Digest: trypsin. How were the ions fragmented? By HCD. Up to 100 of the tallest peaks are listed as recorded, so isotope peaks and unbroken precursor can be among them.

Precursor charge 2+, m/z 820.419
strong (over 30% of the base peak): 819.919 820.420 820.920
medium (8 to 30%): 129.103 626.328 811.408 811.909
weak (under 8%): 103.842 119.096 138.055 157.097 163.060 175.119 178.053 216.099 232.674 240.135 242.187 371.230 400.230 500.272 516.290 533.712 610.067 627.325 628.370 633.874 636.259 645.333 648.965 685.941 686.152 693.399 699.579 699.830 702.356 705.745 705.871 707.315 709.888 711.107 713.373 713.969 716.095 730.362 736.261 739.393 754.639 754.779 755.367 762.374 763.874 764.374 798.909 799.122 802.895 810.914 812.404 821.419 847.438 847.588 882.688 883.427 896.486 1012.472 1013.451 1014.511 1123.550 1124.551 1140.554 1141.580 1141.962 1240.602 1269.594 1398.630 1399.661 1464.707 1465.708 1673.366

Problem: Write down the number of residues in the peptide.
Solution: Its length is 13 residues.

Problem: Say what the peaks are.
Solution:
y1 175.119
b2 242.187
b3 371.230
y3 400.230
b4 500.272
y5 626.328
b5 628.370
y11^2+ 699.830
b6-H2O 739.393
y6 755.367
y12^2+ 763.874
y12^2+ M+1 764.374
precursor-H2O^2+ 811.408
precursor-H2O^2+ M+1 811.909
precursor-H2O^2+ M+2 812.404
precursor^2+ 820.420
precursor^2+ M+1 820.920
precursor^2+ M+2 821.419
y7 883.427
y8 1012.472
b8 1014.511
y9-NH3 1123.550
y9-NH3 M+1 1124.551
y9 1140.554
b10 1240.602
y10 1269.594
y11 1398.630

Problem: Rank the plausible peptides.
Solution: LKEEKEQEPEPQR (prob. 99%)

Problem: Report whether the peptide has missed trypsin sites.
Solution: 2; cleavage was missed after K2 and K5.

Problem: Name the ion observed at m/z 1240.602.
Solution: m/z 1240.602, ion b10, the first 10 residues (LKEEKEQEPE), charge 1+.

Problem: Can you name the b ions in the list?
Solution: b2, b3, b4, b5, b8 and b10.